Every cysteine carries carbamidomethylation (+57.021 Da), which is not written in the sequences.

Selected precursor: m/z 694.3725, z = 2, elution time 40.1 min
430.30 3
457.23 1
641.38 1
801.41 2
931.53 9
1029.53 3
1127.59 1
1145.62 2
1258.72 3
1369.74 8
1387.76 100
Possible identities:
  EIVDLCLDRVR (90%)
PTMs: only the fixed ones
Theoretical neutral mass: 1386.7289 Da
Intensity explained: 17%
Backbone bonds with an ion: 3 of 10
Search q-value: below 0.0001
Neutral mass: 1386.730 Da
Residues the ladder does not order: V3-D4, L5-R11
Fragment annotation:
* 457.23 = b(4)
* 641.38 = y(5)-NH3
* 801.41 = y(6)-NH3
* 931.53 = y(7)
* 1029.53 = y(8)-NH3
* 1127.59 = y(9)-H2O
* 1145.62 = y(9)
* 1258.72 = y(10)

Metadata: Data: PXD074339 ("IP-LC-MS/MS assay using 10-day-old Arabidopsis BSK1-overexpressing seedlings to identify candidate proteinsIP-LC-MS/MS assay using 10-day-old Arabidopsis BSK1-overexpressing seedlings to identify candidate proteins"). This one is from Arabidopsis thaliana. Sample details: material: seedlings; time: 10 days; extract: anti-GFP immunoprecipitation. The peptides come from proteins digested with trypsin. These are CID spectra acquired on timsTOF Pro.